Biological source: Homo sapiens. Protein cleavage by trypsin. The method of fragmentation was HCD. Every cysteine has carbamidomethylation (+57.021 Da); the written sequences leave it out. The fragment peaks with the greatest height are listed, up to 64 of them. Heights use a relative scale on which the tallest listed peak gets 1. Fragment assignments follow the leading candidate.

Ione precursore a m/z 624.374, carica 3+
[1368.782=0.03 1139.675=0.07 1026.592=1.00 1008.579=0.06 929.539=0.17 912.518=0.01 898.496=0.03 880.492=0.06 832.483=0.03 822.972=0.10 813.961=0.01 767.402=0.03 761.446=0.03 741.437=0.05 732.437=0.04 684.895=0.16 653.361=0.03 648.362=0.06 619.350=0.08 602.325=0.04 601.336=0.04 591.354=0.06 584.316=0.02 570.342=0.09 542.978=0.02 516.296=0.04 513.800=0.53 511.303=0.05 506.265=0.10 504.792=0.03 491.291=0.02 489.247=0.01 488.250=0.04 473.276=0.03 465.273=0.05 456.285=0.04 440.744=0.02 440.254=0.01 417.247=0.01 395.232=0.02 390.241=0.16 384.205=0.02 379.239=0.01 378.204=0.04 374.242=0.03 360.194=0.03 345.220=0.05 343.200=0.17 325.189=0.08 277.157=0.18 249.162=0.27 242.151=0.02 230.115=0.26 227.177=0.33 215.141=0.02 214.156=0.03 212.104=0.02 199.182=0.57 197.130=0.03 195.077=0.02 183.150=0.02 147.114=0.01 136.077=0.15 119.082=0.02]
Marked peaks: 147.114 y1, 374.242 y3, 511.303 y4, 648.362 y5, 761.446 y6, 832.483 y7, 929.539 y8, 465.273 y8 2+, 1026.592 y9, 513.800 y9 2+, 1139.675 y10, 570.342 y10 2+, 1368.782 y12, 684.895 y12 2+, 741.437 y13 2+, 822.972 y14 2+, 227.177 b2, 390.241 b3, 732.437 b6, 912.518 y8-NH3, 813.961 y14-H2O 2+, 199.182 a2, 197.130 internal IT-H2O, 212.104 internal TQ-H2O, 214.156 internal QL-CO, 215.141 internal IT, 230.115 internal TQ, 242.151 internal QL, 249.162 internal IY-CO, 277.157 internal IY, 325.189 internal ITQ-H2O, 343.200 internal ITQ, 360.194 internal YIT-H2O, 378.204 internal YIT, 379.239 internal LPPA, 440.254 internal TQLP, 456.285 internal ITQL, 491.291 internal IYIT, 506.265 internal YITQ, 516.296 internal PPALH, 136.077 Y immonium
Candidate peptides:
- IIYITQLPPALHHNLK - 99%
Molecular formula: C89H143N23O21
Calculated monoisotopic mass: 1870.0829 Da
Bonds covered: 12 of 15
Organism: Homo sapiens